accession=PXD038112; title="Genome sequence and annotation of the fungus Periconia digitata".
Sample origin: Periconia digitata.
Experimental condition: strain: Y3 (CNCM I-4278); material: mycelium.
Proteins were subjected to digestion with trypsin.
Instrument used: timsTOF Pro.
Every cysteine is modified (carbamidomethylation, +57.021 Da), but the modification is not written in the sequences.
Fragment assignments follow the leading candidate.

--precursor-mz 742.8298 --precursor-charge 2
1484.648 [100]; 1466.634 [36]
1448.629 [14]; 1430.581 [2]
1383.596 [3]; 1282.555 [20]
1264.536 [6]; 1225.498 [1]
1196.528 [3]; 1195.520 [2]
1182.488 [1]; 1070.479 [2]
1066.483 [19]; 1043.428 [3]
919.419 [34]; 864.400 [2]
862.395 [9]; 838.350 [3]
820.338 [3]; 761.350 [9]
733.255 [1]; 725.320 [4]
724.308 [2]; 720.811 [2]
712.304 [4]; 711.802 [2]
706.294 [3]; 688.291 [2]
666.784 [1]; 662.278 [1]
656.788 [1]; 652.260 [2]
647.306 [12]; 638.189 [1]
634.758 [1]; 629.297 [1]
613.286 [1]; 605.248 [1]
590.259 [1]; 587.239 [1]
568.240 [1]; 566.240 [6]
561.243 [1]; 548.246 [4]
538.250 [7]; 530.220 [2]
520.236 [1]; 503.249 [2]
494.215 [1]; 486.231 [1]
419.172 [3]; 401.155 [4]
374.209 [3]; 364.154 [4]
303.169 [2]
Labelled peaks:
* 374.209 = y4
* 419.172 = b4
* 486.231 = y5-NH3
* 503.249 = y5
* 566.240 = b5
* 605.248 = b6-H2O
* 629.297 = y7-H2O
* 647.306 = y7
* 706.294 = b7-H2O
* 724.308 = b7
* 761.350 = y8
* 820.338 = b8-H2O
* 838.350 = b8
* 862.395 = y9
* 919.419 = y10
* 1066.483 = y11
* 1182.488 = b12
* 1195.520 = y12
* 1264.536 = y13-H2O
* 1282.555 = y13
* 1383.596 = y14
* 1484.648 = p
Candidate: TTSEFGTNGSEAAGR [99%]
Mods: none | Chemical formula: C59H93N19O26 | Monoisotopic mass: 1483.6539 Da | Matched intensity: 68% | Protein: YAG7-like dimerisation domain-containing protein (PDIGIT_LOCUS4164, A0A9W4XGT7) | Position in protein: 40-54 | Observed mass: 1483.645 Da